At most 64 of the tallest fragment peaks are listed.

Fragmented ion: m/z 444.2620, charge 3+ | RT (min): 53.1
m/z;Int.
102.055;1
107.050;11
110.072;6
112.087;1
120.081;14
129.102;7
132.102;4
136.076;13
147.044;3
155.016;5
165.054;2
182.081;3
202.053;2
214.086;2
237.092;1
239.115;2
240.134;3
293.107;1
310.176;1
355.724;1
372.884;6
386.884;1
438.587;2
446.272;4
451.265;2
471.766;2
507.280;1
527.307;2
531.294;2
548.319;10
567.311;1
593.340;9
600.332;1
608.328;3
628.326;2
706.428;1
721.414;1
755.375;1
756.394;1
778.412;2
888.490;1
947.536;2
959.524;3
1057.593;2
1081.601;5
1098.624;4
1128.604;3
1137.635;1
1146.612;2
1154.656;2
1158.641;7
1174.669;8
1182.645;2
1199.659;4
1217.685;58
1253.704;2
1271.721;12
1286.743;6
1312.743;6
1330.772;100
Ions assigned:
y_1 +I	132.102
y_4 +GRT	446.272
y_5 +F	593.340
y_6 +L	706.428
y_11	1174.669
b_9++	471.766
b_10 +R	1098.624
b_5-NH3	507.280
b_6-NH3	608.328
b_7-NH3	721.414
b_10-NH3	1081.601
b_11-NH3	1182.645
precursor-NH3+++	438.587
precursor	1330.772
imm. R-NH3	112.087
imm. F	120.081
Leading candidate: RPRGGTLFGRTI, almost certain, 99%
Elemental formula: C58H99N21O15 | Monoisotopic mass: 1329.7630 Da | Backbone bonds with an ion: 7 of 11 | Protein match: Germinal-center associated nuclear protein (MCM3AP, O60318) | Residues: 331-342 | Organism: Homo sapiens | Precursor neutral mass: 1329.764 Da | Order taken from the database: P2-T6

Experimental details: Sample origin: Homo sapiens. Conditions of this sample: extract: MHC class I immunoprecipitated peptides. Digestion: none; peptides measured without protease treatment. For these measurements the instrument was orbitrap.